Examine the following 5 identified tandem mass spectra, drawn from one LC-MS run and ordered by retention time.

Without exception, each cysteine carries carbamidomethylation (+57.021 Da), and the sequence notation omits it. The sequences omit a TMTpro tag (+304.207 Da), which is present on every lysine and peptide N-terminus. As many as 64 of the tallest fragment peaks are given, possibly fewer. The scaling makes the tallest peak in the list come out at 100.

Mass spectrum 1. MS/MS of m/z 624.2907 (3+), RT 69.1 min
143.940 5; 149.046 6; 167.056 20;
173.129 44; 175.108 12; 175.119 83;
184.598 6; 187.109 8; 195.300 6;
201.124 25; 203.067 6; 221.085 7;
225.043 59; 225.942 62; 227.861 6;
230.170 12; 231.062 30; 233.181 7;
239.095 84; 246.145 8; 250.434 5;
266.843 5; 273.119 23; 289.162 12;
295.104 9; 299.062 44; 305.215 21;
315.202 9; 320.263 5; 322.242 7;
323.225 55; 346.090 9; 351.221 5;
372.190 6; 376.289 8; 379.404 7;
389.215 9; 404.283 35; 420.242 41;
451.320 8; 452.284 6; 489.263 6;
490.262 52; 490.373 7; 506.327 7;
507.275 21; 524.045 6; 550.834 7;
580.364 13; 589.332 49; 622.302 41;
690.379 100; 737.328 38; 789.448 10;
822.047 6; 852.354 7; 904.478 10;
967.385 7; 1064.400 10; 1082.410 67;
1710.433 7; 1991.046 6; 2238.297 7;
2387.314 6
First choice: DSDDDDDVTVTVDR
Match probability: 0.99
Mods: only the fixed ones | Protein: Syntaxin-1A (Stx1a, P32851)
Identified fragments: 690.379 [y6+], 175.119 [y1+], 1082.410 [b7+], 490.262 [y4+], 589.332 [y5+], 173.129 [internal VT-CO], 420.242 [b1+], 622.302 [b3+], 737.328 [b4+], 231.062 [internal DD], 201.124 [internal VT], 273.119 [y2-NH3+], 305.215 [whole tag], 507.275 [b2+], 1064.400 [b7-H2O+], 789.448 [y7+], 904.478 [y8+], 346.090 [internal DDD], 389.215 [y3+], 967.385 [b6+], 852.354 [b5+], 372.190 [y3-NH3+], 489.263 [b2-H2O+], 203.067 [internal SD]

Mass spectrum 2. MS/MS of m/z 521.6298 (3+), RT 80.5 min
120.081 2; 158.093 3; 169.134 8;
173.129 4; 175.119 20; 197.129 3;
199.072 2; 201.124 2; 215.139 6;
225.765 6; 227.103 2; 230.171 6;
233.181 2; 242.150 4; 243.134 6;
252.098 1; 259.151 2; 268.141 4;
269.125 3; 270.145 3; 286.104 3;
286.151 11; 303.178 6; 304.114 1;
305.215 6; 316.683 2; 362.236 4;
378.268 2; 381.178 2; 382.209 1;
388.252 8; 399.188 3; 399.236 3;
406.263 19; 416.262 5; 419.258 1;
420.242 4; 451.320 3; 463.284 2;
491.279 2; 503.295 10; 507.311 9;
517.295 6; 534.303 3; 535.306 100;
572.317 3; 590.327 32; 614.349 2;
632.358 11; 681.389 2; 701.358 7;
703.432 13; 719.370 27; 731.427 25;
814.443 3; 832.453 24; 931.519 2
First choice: TEPVLESSLQR
Match probability: 0.99
Mods: only the fixed ones | Protein: non-specific serine/threonine protein kinase (Tnik, A0A0G2K490)
Identified fragments: 535.306 [b2+], 590.327 [y5+], 719.370 [y6+], 731.427 [b4+], 832.453 [y7+], 175.119 [y1+], 406.263 [b1+], 703.432 [a4+], 632.358 [b3+], 286.151 [y2-NH3+], 503.295 [y4+], 507.311 [a2+], 169.134 [internal PV-CO], 701.358 [y6-H2O+], 243.134 [internal LE], 517.295 [b2-H2O+], 215.139 [internal LE-CO], 305.215 [whole tag], 303.178 [y2+], 416.262 [y3+], 242.150 [internal LQ], 173.129 [internal SL-CO], 158.093 [y1-NH3+], 814.443 [y7-H2O+], 572.317 [y5-H2O+], 286.104 [internal ESS-H2O], 399.236 [y3-NH3+], 197.129 [internal PV], 378.268 [a1+], 227.103 [internal EP], 201.124 [internal SL], 931.519 [y8+], 614.349 [b3-H2O+], 304.114 [internal ESS]

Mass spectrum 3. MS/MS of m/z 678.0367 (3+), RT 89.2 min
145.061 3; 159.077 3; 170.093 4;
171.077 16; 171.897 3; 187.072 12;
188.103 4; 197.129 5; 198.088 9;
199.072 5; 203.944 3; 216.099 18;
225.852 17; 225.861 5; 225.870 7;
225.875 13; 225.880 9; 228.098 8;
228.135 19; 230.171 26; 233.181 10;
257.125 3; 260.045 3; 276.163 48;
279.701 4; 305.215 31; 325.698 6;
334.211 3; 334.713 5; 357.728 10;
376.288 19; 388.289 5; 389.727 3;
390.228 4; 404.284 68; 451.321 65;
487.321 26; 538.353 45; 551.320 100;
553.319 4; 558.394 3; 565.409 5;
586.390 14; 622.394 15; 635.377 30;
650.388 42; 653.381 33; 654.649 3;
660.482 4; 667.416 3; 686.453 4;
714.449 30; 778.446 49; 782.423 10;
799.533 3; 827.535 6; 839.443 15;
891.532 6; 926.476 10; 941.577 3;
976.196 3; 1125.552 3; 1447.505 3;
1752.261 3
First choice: VM(+15.99)VQINTSGEDSK
Match probability: 0.99
Mods: oxidation on M2 | Protein: Pyridoxal phosphate homeostasis protein (Plpbp, A0ABK0LN13)
Identified fragments: 551.320 [b2+], 404.284 [b1+], 451.321 [y1+], 778.446 [b4+], 538.353 [y2+], 650.388 [b3+], 653.381 [y3+], 305.215 [whole tag], 714.449 [b4-CH4SO+], 487.321 [b2-CH4SO+], 376.288 [a1+], 228.135 [internal VQ], 216.099 [internal NT], 622.394 [a3+], 839.443 [y5+], 586.390 [b3-CH4SO+], 187.072 [internal GE], 926.476 [y6+], 782.423 [y4+], 198.088 [internal NT-H2O], 827.535 [b5-CH4SO+], 891.532 [b5+], 188.103 [internal NT-CO], 145.061 [internal SG], 941.577 [b6-CH4SO+], 159.077 [internal GE-CO]

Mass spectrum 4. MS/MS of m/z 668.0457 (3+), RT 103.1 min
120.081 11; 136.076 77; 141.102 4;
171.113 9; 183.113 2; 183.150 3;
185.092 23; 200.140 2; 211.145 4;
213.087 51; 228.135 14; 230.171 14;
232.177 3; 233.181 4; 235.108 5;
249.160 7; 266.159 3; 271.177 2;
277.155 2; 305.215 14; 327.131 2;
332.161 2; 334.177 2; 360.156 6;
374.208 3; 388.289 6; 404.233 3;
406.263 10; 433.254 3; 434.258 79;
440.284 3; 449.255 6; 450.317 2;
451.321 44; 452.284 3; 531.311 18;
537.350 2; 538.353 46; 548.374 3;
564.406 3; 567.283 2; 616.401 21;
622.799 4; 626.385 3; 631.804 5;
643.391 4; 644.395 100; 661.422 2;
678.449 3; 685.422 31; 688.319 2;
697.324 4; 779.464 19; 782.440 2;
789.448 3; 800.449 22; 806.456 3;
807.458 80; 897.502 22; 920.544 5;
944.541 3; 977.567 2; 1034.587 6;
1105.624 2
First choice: EPLYIGGAPDFSK
Match probability: 0.99
Mods: only the fixed ones | Protein: Agrin (Agrn, P25304)
Identified fragments: 644.395 [b3+], 807.458 [b4+], 434.258 [b1+], 136.076 [Imm-Y], 213.087 [internal PD], 538.353 [y2+], 451.321 [y1+], 685.422 [y3+], 185.092 [internal PD-CO], 897.502 [y5+], 800.449 [y4+], 616.401 [a3+], 779.464 [a4+], 531.311 [b2+], 305.215 [whole tag], 228.135 [internal IGG], 120.081 [Imm-F], 406.263 [a1+], 171.113 [internal IG], 249.160 [internal LY-CO], 449.255 [y5++], 360.156 [internal PDF], 1034.587 [b7+], 920.544 [b5+], 235.108 [internal FS], 211.145 [internal PL], 789.448 [b4-H2O+], 626.385 [b3-H2O+], 374.208 [internal PLY], 183.150 [internal PL-CO], 277.155 [internal LY], 334.177 [internal YIG], 977.567 [b6+], 782.440 [y4-H2O+], 1105.624 [b8+]

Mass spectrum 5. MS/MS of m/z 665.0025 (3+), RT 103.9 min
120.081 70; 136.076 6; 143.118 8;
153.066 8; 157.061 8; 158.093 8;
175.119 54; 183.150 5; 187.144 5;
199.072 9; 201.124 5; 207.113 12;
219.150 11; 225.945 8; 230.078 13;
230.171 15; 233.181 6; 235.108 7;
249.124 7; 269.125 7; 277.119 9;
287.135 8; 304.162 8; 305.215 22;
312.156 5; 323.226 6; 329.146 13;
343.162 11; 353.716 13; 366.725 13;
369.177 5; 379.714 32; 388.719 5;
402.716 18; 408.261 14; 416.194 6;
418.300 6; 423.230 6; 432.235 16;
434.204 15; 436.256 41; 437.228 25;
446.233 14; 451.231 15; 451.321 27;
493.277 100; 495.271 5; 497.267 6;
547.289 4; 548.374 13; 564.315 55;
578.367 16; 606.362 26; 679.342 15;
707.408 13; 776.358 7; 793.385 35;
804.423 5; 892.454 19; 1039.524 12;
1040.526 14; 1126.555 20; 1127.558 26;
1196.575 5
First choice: MGIM(+15.99)NSFVNDIFER
Match probability: 0.99
Mods: oxidation on M4
Identified fragments: 493.277 [b2+], 120.081 [Imm-F], 564.315 [y4+], 175.119 [y1+], 436.256 [b1+], 793.385 [y6+], 1127.558 [y9+ isotope], 606.362 [b3+], 305.215 [whole tag], 1126.555 [y9+], 892.454 [y7+], 578.367 [a3+], 451.231 [y3+], 679.342 [y5+], 434.204 [y3-NH3+], 408.261 [a1+], 1040.526 [y8+ isotope], 230.078 [internal ND], 329.146 [internal VND], 207.113 [internal SF-CO], 1039.524 [y8+], 343.162 [internal NDI], 277.119 [internal FE], 287.135 [y2-NH3+], 304.162 [y2+], 158.093 [y1-NH3+], 235.108 [internal SF], 249.124 [internal FE-CO], 776.358 [y6-NH3+], 547.289 [y4-NH3+]

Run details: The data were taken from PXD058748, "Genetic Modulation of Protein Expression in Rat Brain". The sample analysed here came from Rattus norvegicus. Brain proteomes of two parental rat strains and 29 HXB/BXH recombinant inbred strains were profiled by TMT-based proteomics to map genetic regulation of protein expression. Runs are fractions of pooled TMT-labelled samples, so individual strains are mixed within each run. Digested with trypsin. Acquisition details: instrument Orbitrap Fusion, fragmentation HCD.